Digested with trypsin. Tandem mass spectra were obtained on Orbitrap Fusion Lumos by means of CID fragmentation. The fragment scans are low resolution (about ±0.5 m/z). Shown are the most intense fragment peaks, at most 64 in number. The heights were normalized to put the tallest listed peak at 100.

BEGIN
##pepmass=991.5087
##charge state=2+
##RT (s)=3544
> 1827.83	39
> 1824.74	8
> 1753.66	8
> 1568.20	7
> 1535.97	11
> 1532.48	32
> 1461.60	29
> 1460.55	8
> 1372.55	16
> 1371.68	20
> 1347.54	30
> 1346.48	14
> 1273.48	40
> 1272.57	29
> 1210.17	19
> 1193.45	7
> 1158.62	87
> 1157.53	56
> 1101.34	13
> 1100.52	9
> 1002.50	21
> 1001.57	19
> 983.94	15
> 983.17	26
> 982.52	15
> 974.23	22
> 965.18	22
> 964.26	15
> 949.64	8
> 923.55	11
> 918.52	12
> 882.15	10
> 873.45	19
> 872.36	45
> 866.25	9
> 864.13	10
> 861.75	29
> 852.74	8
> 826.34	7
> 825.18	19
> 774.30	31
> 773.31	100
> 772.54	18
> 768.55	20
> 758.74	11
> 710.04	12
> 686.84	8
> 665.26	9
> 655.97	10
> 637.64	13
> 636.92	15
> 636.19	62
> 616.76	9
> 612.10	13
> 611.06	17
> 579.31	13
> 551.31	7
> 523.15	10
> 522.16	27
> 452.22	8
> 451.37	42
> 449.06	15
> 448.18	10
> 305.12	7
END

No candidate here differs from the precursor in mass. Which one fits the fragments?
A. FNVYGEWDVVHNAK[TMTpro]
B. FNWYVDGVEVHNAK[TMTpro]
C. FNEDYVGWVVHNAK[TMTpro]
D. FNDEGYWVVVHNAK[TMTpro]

Answer: B
b and y ions matched in the spectrum: 10 for A, 21 for B, 11 for C and 8 for D.

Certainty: 99%
Fragment annotation: 773.31 is y4, 636.19 is y3, 1157.53 is y8, 872.36 is y5, 451.37 is y1, 774.30 is y4+i, 1272.57 is y9, 522.16 is y2, 1371.68 is y10, 825.18 is b6, 1001.57 is y6, 873.45 is y5+i, 611.06 is b4, 1372.55 is y10+i, 982.52 is prec-H2O²⁺, 964.26 is b8-NH3, 636.92 is y9²⁺, 1346.48 is b11, 579.31 is y8²⁺, 710.04 is b5, 523.15 is y2+i, 864.13 is b7-H2O, 882.15 is b7, 448.18 is b3, 1100.52 is y7, 1460.55 is b12, 452.22 is y1+i, 686.84 is y10²⁺, 826.34 is b6+i, 551.31 is y7²⁺